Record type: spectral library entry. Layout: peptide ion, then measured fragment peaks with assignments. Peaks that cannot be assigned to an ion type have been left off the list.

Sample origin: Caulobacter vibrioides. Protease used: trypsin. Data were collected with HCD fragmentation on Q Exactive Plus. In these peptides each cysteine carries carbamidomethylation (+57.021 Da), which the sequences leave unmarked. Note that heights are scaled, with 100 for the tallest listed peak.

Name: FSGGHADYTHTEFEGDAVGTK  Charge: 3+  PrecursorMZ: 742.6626
207.1130 [53] "a2+"
235.1090 [23] "b2+"
248.1603 [36] "y2+"
252.1093 [9] "int. GGH"
274.1182 [8] "b3-H2O+"
305.1813 [100] "y3+"
404.2489 [34] "y4+"
458.2142 [34] "a5+"
475.2863 [57] "y5+"
486.2086 [33] "b5+"
537.2259 [25] "b10++"
557.2424 [10] "b6+"
578.7397 [30] "b11-H2O++"
587.7520 [9] "b11++"
636.7929 [10] "y12-H2O++"
643.2627 [28] "b12-H2O++"
645.8061 [13] "y12++"
647.3384 [42] "y7+"
652.2715 [25] "b12++"
664.6307 [9] "y19+++"
672.2709 [13] "b7+"
716.7976 [8] "b13-H2O++"
717.3052 [9] "b13-H2O++ 13C"
736.6572 [38] "prec-H2O+++"
776.3732 [26] "y8+"
777.8570 [11] "y14++"
781.3208 [8] "b14-H2O++"
790.3199 [12] "b14++"
835.3511 [12] "b8+"
861.8769 [13] "y16-H2O++"
867.3469 [9] "b16-H2O++"
867.8475 [11] "b16-H2O++ 13C"
870.8949 [26] "y16++"
876.3454 [49] "b16++"
911.8578 [9] "b17++"
918.3713 [29] "b9-H2O+"
923.4478 [58] "y9+"
936.3787 [29] "b9+"
939.4169 [8] "y17++"
996.4376 [10] "y19++"
996.9373 [22] "y19++ 13C"
1034.4801 [8] "y10-H2O+"
1039.9597 [13] "y20++"
1052.4832 [43] "y10+"
1153.5370 [58] "y11+"
P(correct): 99%

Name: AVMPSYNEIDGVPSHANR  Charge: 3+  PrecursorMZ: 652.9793
136.0758 [7] "imm(Y)"
143.1179 [42] "a2+"
157.0972 [7] "int. GV"
167.0817 [4] "int. PS-H2O"
171.1127 [43] "b2+"
175.1188 [5] "y1+"
185.0921 [12] "int. PS"
223.1077 [2] "int. SY-CO"
244.0928 [5] "int. NE"
249.1326 [8] "y4++"
251.1018 [2] "int. SY"
278.1133 [3] "int. YN"
289.1615 [5] "y2+"
292.6490 [2] "y5++"
302.1517 [3] "b3+"
316.1319 [3] "int. MPS"
330.1436 [6] "int. PSY-H2O"
332.1712 [4] "y6-H2O++"
341.1751 [40] "y6++"
348.1543 [3] "int. PSY"
357.1764 [2] "int. NEI"
360.1987 [8] "y3+"
365.1454 [2] "int. SYN"
407.1565 [5] "int. YNE"
462.1990 [7] "int. PSYN"
476.7352 [2] "y9++"
494.1884 [3] "int. SYNE"
497.2578 [8] "y4+"
552.5970 [6] "y15+++"
584.2899 [11] "y5+"
591.2406 [15] "int. PSYNE"
654.8187 [2] "y12++"
663.3280 [3] "y6-H2O+"
664.3160 [6] "y6-NH3+"
681.3422 [100] "y6+"
704.3275 [6] "int. PSYNEI"
736.3466 [3] "y13++"
779.8679 [3] "y14++"
819.8817 [3] "y15-NH3++"
828.3911 [11] "y15++"
837.4319 [23] "y8+"
952.4597 [25] "y9+"
1065.5437 [12] "y10+"
1194.5853 [5] "y11+"
1308.6296 [7] "y12+"
1471.6996 [2] "y13+"
1558.7340 [3] "y14+"
P(correct): 99%

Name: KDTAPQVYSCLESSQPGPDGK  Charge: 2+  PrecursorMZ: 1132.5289
204.1342 [13] "y2+"
226.1184 [16] "b2-H2O+"
244.1292 [19] "b2+"
270.1086 [3] "int. GPD"
288.1181 [3] "int. DTA"
297.1563 [2] "int. APQ"
325.1865 [9] "int. PQV"
345.1765 [3] "b3+"
367.1612 [17] "int. PGPD"
380.1922 [3] "int. QPGP"
388.2186 [2] "a4+"
398.2033 [10] "b4-H2O+"
416.2138 [30] "b4+"
424.1820 [3] "int. PGPDG"
473.2341 [8] "y5+"
488.2487 [3] "int. PQVY"
552.2777 [15] "y6-H2O+"
570.2880 [100] "y6+"
641.3270 [5] "b6+"
680.3392 [2] "y7-H2O+"
698.3472 [3] "y7+"
712.3997 [5] "a7+"
722.3820 [2] "b7-H2O+"
740.3925 [13] "b7+"
785.3757 [6] "y8+"
872.4100 [12] "y9+"
903.4552 [10] "b8+"
916.4169 [3] "b17-NH3++"
924.9269 [8] "b17++"
990.4834 [3] "b9+"
1001.4522 [7] "y10+"
1114.5321 [5] "y11+"
1123.5228 [4] "prec-H2O++"
1124.0209 [10] "prec-NH3++"
1150.5239 [3] "b10+"
1263.6044 [3] "b11+"
1274.5587 [5] "y12+"
1361.6013 [14] "y13+"
1392.6466 [5] "b12+"
1479.6709 [3] "b13+"
1524.6624 [21] "y14+"
1548.7015 [2] "b14-H2O+"
1566.7137 [4] "b14+"
1623.7261 [7] "y15+"
1676.7560 [7] "b15-H2O+"
1694.7678 [22] "b15+"
1751.7759 [2] "y16+"
1830.8273 [2] "b17-H2O+"
1848.8445 [28] "b17+"
1919.8827 [2] "y18+"
2060.9253 [2] "b19+"
P(correct): 99%

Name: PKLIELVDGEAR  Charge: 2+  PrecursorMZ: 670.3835
175.1183 [13] "y1+"
226.1545 [90] "b2+"
246.1566 [23] "y2+"
339.2386 [66] "b3+"
424.3300 [13] "a4+"
432.2176 [42] "y4+"
452.3237 [14] "b4+"
621.8515 [16] "y11++"
646.3129 [19] "y6+"
759.3980 [40] "y7+"
888.4379 [57] "y8+"
1001.5248 [85] "y9+"
1114.6067 [100] "y10+"
P(correct): 99%